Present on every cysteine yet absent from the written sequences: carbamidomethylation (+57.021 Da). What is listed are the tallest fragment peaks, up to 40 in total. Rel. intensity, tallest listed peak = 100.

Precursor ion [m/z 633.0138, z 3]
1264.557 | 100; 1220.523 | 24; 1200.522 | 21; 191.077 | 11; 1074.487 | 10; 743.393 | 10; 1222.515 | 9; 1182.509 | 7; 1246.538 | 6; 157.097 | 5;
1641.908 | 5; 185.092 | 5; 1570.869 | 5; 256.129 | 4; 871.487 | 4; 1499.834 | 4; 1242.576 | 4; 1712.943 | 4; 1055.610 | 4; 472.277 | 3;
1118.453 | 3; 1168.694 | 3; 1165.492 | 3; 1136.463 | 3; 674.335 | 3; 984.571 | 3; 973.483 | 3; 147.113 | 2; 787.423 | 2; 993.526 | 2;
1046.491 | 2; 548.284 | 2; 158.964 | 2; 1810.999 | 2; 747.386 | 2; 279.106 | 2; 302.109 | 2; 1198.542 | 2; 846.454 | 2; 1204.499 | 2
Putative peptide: SPAAATTELAIKPAEDLAK
Estimated confidence: secure
Modified residues: none | Chemical formula: C83H141N21O29 | Calculated monoisotopic mass: 1896.0204 Da | Precursor error: -0.4 ppm | Bond coverage: 10 of 18 | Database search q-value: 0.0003 | From protein: Poly(3-hydroxyalkanoate) polymerase subunit PhaC (phaC, A0A060HGM9) | Species: Nitrososphaera viennensis | Measured neutral mass: 1896.020 Da | Order not shown by the fragments: S1-P2, T6-E8, P13-A18
Matched peaks: y1 at 147.113; a2 at 157.097; b2 at 185.092; b3 at 256.129; y7 at 743.393; y8 at 871.487; y9 at 984.571; y10 at 1055.610; y11 at 1168.694; y14 at 1499.834; y15 at 1570.869; y16 at 1641.908; y17 at 1712.943

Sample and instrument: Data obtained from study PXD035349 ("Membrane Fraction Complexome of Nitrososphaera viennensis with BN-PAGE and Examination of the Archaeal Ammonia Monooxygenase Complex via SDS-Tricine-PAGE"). Derived from Nitrososphaera viennensis EN76. Sample conditions: strain: EN76; material: membrane fraction; medium: freshwater medium with ammonium chloride and pyruvate; setting: continuous bioreactor culture; extract: n-dodecyl-beta-D-maltoside solubilised membrane proteins, gel bands. Digestion: trypsin. Analysis was carried out on Q Exactive HF. Multiply charged fragments may be listed at their singly charged m/z, since the data were charge-deconvoluted.